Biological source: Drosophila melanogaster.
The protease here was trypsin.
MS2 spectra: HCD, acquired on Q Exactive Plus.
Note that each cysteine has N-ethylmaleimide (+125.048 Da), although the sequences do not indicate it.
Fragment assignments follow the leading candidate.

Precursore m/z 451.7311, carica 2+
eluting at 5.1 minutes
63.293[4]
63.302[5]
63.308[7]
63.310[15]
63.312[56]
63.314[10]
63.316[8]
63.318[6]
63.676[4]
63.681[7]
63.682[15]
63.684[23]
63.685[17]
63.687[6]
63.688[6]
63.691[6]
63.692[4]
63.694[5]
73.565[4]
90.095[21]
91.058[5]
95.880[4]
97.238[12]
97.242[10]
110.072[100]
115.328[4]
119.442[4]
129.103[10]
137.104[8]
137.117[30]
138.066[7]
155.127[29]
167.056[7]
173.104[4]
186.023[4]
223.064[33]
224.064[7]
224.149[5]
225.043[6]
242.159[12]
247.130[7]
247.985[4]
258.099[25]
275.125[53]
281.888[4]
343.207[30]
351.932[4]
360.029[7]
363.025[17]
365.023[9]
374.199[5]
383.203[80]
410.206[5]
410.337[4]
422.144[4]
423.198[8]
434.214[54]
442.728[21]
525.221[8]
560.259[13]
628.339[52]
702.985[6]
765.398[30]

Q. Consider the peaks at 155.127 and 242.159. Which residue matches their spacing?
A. Peak-to-peak difference 87.032; matches serine (S), residue mass 87.032.

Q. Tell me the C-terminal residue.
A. Residue: lysine (K).

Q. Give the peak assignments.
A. 110.07 imm. H, 137.12 y(1)-H2O, 155.13 y(1), 224.15 y(2)-H2O, 242.16 y(2), 247.13 a(2), 275.13 b(2), 343.21 y(3), 374.20 y(7)-H2O++, 383.20 y(7)++, 423.20 internal HGID, 442.73 parent-H2O++, 560.26 b(5), 628.34 y(6), 765.40 y(7)

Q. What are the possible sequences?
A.
1. HHGIDTSK(+8.01) 90%

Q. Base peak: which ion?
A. m/z 110.072: imm. H, the immonium ion of histidine.

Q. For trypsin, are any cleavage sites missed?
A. It has none.